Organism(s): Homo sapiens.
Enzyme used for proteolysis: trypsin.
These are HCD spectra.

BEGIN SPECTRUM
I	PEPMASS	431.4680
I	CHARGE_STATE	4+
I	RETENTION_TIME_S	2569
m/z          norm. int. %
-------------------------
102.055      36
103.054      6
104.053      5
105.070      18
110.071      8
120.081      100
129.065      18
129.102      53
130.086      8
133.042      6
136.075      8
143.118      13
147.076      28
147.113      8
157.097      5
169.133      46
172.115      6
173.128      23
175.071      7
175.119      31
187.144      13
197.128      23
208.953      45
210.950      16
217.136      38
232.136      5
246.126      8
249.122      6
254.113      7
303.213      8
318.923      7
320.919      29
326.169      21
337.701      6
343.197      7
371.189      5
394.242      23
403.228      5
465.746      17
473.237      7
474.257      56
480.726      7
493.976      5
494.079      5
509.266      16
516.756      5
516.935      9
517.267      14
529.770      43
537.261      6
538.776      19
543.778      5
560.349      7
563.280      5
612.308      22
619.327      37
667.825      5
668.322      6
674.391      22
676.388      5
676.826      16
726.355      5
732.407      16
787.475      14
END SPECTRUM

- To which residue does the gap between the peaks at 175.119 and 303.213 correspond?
  The residue matching the gap of 128.094 is lysine (K), residue mass 128.095.

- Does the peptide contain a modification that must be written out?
  Yes, it bears carbamidomethylation on C8.

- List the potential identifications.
  SSPVEFEC[Carbamidomethyl]INEKKR - high, 99%

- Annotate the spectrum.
  120.081 [immonium F], 474.257 [y7++], 169.133 [int(PV-CO)], 529.770 [y8-H2O++], 102.055 [immonium E], 175.119 [y1], 147.076 [a2], 197.128 [int(PV)], 394.242 [y6++], 674.391 [y5], 612.308 [y9++], 326.169 [int(PVE)], 538.776 [y8++], 465.746 [y7-NH3++], 676.826 [y10++], 517.267 [y12+++ M+1], 787.475 [y6], 516.935 [y12+++], 303.213 [y2], 254.113 [b3-H2O], 175.071 [b2], 343.197 [a4], 473.237 [int(PVEF)], 560.349 [y4], 337.701 [y5++], 668.322 [y10-NH3++], 133.042 [immonium C(cam)], 667.825 [y10-H2O++], 371.189 [b4], 726.355 [y11++]